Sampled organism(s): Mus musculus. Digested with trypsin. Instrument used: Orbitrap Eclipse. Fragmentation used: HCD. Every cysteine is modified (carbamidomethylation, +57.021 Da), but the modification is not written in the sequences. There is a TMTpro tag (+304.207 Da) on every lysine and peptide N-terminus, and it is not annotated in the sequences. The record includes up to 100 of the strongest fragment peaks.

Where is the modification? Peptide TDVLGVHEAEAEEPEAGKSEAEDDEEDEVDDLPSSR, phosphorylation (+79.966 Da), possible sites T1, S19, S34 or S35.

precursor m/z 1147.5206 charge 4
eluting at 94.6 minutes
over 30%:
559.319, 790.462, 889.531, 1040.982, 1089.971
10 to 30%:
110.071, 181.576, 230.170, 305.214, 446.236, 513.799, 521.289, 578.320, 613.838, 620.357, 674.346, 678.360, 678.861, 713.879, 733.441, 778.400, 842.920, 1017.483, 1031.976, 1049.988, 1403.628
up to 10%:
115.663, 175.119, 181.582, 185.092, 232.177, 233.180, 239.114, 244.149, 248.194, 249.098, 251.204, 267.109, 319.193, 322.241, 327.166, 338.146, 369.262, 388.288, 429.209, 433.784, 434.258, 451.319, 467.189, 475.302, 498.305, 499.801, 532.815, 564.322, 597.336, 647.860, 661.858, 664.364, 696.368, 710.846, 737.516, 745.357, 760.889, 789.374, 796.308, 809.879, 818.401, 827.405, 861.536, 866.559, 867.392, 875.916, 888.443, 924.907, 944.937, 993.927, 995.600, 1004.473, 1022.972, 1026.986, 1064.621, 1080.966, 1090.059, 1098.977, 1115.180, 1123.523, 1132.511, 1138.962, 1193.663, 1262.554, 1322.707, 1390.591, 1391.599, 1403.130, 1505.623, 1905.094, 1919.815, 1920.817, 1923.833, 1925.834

y4 at 446.236, y5 at 559.319 and y6 at 674.346 will fit S19 but will not fit S34. The modification must be on S19, not on S35, to fit y4 at 446.236, y5 at 559.319 and y6 at 674.346. Looking at b8^2+ at 578.320, b5 at 790.462 and b6 at 889.531, the match is with S19, not with T1. The modification is located at S19, i.e. TDVLGVHEAEAEEPEAGKS(+79.97)EAEDDEEDEVDDLPSSR.

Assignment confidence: secure
Fragment annotation: 559.319 is y5 | 889.531 is b6 | 790.462 is b5 | 110.071 is H immonium | 578.320 is b8^2+ | 446.236 is y4 | 521.289 is b2 | 678.861 is b10^2+ 13C | 678.360 is b10^2+ | 674.346 is y6 | 613.838 is b9^2+ | 305.214 is intact tag | 513.799 is b7^2+ | 620.357 is b3 | 1403.628 is y23-H3PO4^2+ 13C | 733.441 is b4 | 842.920 is b13^2+ | 778.400 is b12^2+ | 713.879 is b11^2+ | 1017.483 is y9 | 861.536 is a6 | 175.119 is y1 | 429.209 is y4-NH3 | 1403.130 is y23-H3PO4^2+ | 1505.623 is y13 | 789.374 is y7 | 1391.599 is y12 13C | 1390.591 is y12 | 1132.511 is y10 | 888.443 is y8 | 338.146 is internal HEA | 467.189 is internal HEAE